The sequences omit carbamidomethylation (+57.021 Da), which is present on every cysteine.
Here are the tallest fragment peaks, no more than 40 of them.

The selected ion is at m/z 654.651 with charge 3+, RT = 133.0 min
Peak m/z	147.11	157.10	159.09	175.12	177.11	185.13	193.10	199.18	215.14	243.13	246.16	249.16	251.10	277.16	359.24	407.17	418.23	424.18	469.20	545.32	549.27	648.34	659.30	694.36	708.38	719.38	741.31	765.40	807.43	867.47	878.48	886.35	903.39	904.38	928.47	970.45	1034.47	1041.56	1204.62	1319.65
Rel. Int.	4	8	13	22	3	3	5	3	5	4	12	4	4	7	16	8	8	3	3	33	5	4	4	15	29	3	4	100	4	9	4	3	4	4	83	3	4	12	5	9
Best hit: GVENSGVDYLYGYWLAR
Estimated confidence: 99%
Other possibilities: none
Theoretical neutral mass: 1960.9319 Da | Share of listed intensity explained: 80% | Bonds covered: 11 of 16 | Source protein: Lipoprotein (B9G79_17815, A0A1Z3NCU9) | Precursor neutral mass: 1960.931 Da | Residues whose order the peaks leave open: G1-V2, E3-V7
Identified fragments:
* 175.12 = y1
* 246.16 = y2
* 359.24 = y3
* 545.32 = y4
* 708.38 = y5
* 765.40 = y6
* 928.47 = y7
* 1041.56 = y8
* 1204.62 = y9
* 1319.65 = y10
* 157.10 = b2
* 1034.47 = b10
* 469.20 = b5-H2O
* 741.31 = b8-NH3
* 903.39 = b9-H2O
* 904.38 = b9-NH3
* 185.13 = internal LA
* 249.16 = internal YL-CO
* 277.16 = internal YL
* 407.17 = internal GYW
* 159.09 = W immonium
Probably mixed in: HGLTVGELALYFADYYK/3 at m/z 654.00, with y1 147.11, y5 659.30, b7 694.36, b8 807.43, b9 878.48

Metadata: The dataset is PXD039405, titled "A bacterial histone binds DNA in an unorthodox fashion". Recorded for this sample: organism: Bdellovibrio bacteriovorus; material: cells; extract: whole cell extract; method: Q Exactive, HCD, 120 min gradient. The proteins were cleaved with trypsin. Ions fragmented via HCD.